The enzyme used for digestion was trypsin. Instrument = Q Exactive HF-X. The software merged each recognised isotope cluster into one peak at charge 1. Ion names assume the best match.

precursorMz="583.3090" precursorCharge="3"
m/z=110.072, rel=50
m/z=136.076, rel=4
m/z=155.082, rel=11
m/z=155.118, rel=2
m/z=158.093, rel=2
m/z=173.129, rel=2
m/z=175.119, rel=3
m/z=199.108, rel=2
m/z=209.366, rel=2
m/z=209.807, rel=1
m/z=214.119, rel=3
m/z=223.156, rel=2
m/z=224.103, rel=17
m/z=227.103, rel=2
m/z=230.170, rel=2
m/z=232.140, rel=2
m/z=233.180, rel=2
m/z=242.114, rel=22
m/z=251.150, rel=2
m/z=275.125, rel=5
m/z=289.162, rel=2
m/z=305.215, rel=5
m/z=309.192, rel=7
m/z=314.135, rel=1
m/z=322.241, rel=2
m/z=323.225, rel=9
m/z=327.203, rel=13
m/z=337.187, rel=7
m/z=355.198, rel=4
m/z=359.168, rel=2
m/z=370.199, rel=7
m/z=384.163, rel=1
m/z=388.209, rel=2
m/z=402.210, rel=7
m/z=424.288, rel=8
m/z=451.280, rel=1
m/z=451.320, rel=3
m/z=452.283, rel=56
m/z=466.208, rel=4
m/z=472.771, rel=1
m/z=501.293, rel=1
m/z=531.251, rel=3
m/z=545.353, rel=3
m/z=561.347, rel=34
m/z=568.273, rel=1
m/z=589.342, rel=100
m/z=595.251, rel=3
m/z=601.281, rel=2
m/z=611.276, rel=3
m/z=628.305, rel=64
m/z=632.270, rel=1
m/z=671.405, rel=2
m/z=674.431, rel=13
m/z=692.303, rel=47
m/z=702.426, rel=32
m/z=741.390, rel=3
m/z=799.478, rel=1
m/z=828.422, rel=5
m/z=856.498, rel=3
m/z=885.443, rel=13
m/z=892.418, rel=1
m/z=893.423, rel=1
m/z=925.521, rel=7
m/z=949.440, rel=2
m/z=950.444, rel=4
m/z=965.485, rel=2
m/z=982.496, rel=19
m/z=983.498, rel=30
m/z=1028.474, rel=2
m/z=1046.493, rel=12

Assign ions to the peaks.
- y1, 175.119
- y2, 232.140
- y4, 466.208
- y5, 595.251
- y6, 692.303
- y8, 892.418
- y9, 949.440
- y10, 1046.493
- b1, 452.283
- b2, 589.342
- b3, 702.426
- b4, 799.478
- b5, 856.498
- y1-NH3, 158.093
- y4-CH4SO, 402.210
- y5-CH4SO, 531.251
- y6-CH4SO, 628.305
- y7-CH4SO, 741.390
- y8-CH4SO, 828.422
- y9-CH4SO, 885.443
- y10-CH4SO, 982.496
- y10-H2O, 1028.474
- b6-H2O, 925.521
- a1, 424.288
- a2, 561.347
- a3, 674.431
- internal-PG, 155.082
- internal-PE-CO, 199.108
- internal-HL-CO, 223.156
- internal-PGS-H2O, 224.103
- internal-PE, 227.103
- internal-PGS, 242.114
- internal-HL, 251.150
- internal-PES, 314.135
- internal-LPGS, 355.198
- imm. H, 110.072
- whole tag, 305.215

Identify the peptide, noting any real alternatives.
1) (tmtpro)-FHLPGSIPESM(ox)GR 0.99

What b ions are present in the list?
b1, b2, b3, b4 and b5.

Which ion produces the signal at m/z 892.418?
m/z 892.418 is identified as y8, representing the last 8 residues (SIPESMGR), charge 1+.

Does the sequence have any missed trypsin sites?
None.

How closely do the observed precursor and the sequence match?
Theory gives m/z 583.3089; the error is then +0.2 ppm.